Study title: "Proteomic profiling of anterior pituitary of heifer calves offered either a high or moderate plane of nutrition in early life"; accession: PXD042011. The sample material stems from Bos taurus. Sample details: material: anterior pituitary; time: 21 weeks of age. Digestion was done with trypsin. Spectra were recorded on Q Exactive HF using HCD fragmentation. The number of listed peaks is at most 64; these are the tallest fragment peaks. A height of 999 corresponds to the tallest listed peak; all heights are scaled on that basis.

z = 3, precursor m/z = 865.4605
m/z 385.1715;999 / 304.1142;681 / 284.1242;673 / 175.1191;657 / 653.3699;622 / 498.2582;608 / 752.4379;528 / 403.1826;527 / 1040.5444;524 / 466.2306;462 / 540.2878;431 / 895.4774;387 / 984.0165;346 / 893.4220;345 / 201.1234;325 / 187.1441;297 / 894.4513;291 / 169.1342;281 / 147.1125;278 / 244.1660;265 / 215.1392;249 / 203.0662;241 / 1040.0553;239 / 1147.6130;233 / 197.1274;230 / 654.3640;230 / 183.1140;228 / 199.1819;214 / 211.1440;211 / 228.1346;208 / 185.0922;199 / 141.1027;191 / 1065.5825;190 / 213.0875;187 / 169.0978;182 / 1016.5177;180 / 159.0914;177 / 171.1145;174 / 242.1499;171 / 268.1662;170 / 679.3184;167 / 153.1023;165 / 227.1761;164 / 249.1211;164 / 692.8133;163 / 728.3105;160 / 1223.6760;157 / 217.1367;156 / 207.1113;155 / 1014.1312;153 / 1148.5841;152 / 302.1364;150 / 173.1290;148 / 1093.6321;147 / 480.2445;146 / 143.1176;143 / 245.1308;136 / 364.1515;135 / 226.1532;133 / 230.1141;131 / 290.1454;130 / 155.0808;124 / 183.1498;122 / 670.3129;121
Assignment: DSVTILNSGEDKIEDILVLHLDR (probable, 90%)
Modified residues: none
Theoretical neutral mass: 2593.3599 Da
Precursor mass error: -0.1 ppm
Matched intensity: 35%
Protein's organism: Bos taurus
Neutral mass: 2593.360 Da
Explained peaks:
m/z 385.1715;999 [b4-18] / 304.1142;681 [?] / 284.1242;673 [b3-18] / 175.1191;657 [y1] / 653.3699;622 [y5] / 498.2582;608 [b5-18] / 752.4379;528 [y6] / 403.1826;527 [b4] / 1040.5444;524 [?] / 466.2306;462 [?] / 540.2878;431 [y4] / 895.4774;387 [?] / 984.0165;346 [?] / 893.4220;345 [?] / 201.1234;325 [?] / 187.1441;297 [?] / 894.4513;291 [?] / 169.1342;281 [?] / 147.1125;278 [?] / 244.1660;265 [?] / 215.1392;249 [?] / 203.0662;241 [b2] / 1040.0553;239 [y18^2] / 1147.6130;233 [?] / 197.1274;230 [?] / 654.3640;230 [?] / 183.1140;228 [?] / 199.1819;214 [?] / 211.1440;211 [?] / 228.1346;208 [?] / 185.0922;199 [?] / 141.1027;191 [?] / 1065.5825;190 [?] / 213.0875;187 [?] / 169.0978;182 [?] / 1016.5177;180 [?] / 159.0914;177 [?] / 171.1145;174 [?] / 242.1499;171 [?] / 268.1662;170 [?] / 679.3184;167 [?] / 153.1023;165 [?] / 227.1761;164 [?] / 249.1211;164 [?] / 692.8133;163 [?] / 728.3105;160 [?] / 1223.6760;157 [?] / 217.1367;156 [?] / 207.1113;155 [?] / 1014.1312;153 [?] / 1148.5841;152 [?] / 302.1364;150 [b3] / 173.1290;148 [?] / 1093.6321;147 [y9] / 480.2445;146 [?] / 143.1176;143 [?] / 245.1308;136 [?] / 364.1515;135 [?] / 226.1532;133 [?] / 230.1141;131 [?] / 290.1454;130 [y2] / 155.0808;124 [?] / 183.1498;122 [?] / 670.3129;121 [?]